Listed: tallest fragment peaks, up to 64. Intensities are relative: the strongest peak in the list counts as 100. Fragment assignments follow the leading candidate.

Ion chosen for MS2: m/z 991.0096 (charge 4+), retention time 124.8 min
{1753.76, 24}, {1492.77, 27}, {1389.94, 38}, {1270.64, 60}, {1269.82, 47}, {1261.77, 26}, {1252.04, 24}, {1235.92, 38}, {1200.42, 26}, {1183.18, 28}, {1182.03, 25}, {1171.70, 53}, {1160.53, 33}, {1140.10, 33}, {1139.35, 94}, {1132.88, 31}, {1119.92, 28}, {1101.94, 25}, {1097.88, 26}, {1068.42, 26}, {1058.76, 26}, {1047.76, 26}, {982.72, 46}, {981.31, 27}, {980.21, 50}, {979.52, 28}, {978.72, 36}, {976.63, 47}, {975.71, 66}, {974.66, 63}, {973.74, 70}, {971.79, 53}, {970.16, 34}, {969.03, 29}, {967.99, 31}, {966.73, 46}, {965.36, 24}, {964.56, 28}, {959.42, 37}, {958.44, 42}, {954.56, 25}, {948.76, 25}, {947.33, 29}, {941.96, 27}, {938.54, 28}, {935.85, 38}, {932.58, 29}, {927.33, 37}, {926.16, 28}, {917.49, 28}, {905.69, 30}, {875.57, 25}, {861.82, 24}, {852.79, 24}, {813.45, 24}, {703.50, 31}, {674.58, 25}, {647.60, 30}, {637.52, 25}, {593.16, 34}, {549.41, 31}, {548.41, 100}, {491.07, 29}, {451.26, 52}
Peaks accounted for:
| m/z | ion |
|---|---|
| 451.26 | y1 +K(tmtpro) |
| 548.41 | y2 +P |
| 491.07 | y3(2+) +K(tmtpro) |
| 674.58 | y6(2+) +YGF |
| 1139.35 | y25(3+) |
| 1235.92 | b20(2+) |
| 813.45 | b6-18 |
| 982.72 | b16-18(2+) |
| 861.82 | b14(2+) or y10(2+) |
| 926.16 | b15(2+) or y11(2+) |
| 549.41 | y2 M+1 |
Peptide: (tmtpro)-PSGTPSDEGISYILEMEEETSGYGFK(tmtpro)PK(tmtpro)
Reliability: medium, 75%

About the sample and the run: Organism of origin: Homo sapiens. Experimental condition: strain: HEK293T; material: cultured cells; extract: AHA-labelled newly synthesized proteins, streptavidin enrichment. Proteins were subjected to digestion with trypsin. Fragmentation: CID; instrument: Orbitrap Fusion Lumos. Expect fragment mass errors of up to 0.5 m/z.